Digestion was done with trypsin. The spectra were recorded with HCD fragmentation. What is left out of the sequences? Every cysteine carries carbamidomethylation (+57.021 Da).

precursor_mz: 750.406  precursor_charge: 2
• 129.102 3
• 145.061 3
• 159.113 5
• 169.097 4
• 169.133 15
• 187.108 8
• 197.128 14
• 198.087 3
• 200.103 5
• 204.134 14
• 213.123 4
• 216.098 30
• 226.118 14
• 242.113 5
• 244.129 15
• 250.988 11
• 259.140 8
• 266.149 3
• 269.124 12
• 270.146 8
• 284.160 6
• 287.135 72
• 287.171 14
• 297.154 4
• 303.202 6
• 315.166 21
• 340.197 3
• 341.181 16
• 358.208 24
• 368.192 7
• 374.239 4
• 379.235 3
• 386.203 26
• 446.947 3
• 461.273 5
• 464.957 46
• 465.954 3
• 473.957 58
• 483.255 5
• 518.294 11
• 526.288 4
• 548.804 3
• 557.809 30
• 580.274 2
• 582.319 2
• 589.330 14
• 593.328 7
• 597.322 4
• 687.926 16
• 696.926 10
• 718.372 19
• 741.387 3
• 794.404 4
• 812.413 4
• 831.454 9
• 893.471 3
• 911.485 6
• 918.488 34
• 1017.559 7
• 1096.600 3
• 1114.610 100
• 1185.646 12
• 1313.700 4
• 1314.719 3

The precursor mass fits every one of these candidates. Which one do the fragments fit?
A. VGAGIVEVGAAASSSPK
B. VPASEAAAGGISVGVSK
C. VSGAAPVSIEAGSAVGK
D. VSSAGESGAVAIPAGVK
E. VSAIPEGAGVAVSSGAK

Candidate C.

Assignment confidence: 0.99
Fragment annotation: 204.134 = y2, 303.202 = y3, 374.239 = y4, 461.273 = y5, 518.294 = y6, 589.330 = y7, 718.372 = y8, 831.454 = y9, 918.488 = y10, 1017.559 = y11, 1114.610 = y12, 557.809 = y12++, 1185.646 = y13, 593.328 = y13++, 1313.700 = y15, 187.108 = b2, 244.129 = b3, 315.166 = b4, 386.203 = b5, 483.255 = b6, 582.319 = b7, 911.485 = b10, 129.102 = y1-H2O, 1096.600 = y12-H2O, 548.804 = y12-H2O++, 169.097 = b2-H2O, 226.118 = b3-H2O, 297.154 = b4-H2O, 368.192 = b5-H2O, 893.471 = b10-H2O, 159.113 = a2, 287.171 = a4, 358.208 = a5, 145.061 = internal-SG, 169.133 = internal-PV-CO, 197.128 = internal-PV, 198.087 = internal-SGA-H2O, 200.103 = internal-GAA, 216.098 = internal-SGA, 266.149 = internal-PVS-H2O, 284.160 = internal-PVS, 287.135 = internal-SGAA, 526.288 = internal-PVSIE, 597.322 = internal-PVSIEA